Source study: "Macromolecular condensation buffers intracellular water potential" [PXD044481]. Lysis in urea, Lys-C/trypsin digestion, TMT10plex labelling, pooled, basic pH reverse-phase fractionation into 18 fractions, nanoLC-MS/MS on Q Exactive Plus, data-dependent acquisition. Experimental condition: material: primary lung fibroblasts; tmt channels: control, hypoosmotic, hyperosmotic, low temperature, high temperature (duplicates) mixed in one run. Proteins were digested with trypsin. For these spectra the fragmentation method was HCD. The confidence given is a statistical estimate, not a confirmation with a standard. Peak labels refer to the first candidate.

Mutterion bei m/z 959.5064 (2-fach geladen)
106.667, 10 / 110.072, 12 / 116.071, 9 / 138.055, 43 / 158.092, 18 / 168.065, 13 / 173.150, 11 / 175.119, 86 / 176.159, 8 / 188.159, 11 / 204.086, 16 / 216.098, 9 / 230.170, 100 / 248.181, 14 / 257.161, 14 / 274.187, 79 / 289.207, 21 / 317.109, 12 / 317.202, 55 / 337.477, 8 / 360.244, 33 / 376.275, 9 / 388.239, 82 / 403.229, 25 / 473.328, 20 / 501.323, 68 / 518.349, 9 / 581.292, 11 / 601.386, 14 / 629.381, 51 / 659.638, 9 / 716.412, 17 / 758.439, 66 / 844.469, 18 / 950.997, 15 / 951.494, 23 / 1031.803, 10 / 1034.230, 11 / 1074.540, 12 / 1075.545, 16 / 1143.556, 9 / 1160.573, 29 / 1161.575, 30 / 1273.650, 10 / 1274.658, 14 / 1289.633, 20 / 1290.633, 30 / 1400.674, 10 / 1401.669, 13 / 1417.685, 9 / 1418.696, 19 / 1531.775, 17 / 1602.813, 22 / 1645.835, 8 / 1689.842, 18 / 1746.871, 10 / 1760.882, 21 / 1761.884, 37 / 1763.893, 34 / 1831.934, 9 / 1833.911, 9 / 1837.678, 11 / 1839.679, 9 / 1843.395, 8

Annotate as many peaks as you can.
175.119	y1 +R
274.187	y2 +V
403.229	y3 +E
758.439	y6 +LLE
1074.540	y9 +SND
1289.633	y11 +SQ
1417.685	y12 +Q
317.202	b1 +(tmt)-S
388.239	b2 +A
501.323	b3 +L
629.381	b4 +Q
716.412	b5 +S
844.469	b6 +Q
1160.573	b9 +SND
1273.650	b10 +L
158.092	y1-17
257.161	y2-17
1400.674	y12-17
1143.556	b9-17
289.207	a1
360.244	a2
473.328	a3
601.386	a4
950.997	p-17(2+)
216.098	QS internal
317.109	SND internal
230.170	cleaved tag
951.494	p-17(2+) 13C
1075.545	y9 13C
1161.575	b9 13C
1274.658	b10 13C
1290.633	y11 13C
1401.669	y12-17 13C

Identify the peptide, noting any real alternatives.
(tmt)-SALQSQSNDLLEEVR 99%

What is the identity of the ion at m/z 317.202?
Ion b1 is the peak at m/z 317.202: the first residue (S), charge 1+.

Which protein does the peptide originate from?
A-kinase anchor protein 9 (Akap9, Q70FJ1), residues 503 to 517.

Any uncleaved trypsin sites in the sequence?
Zero.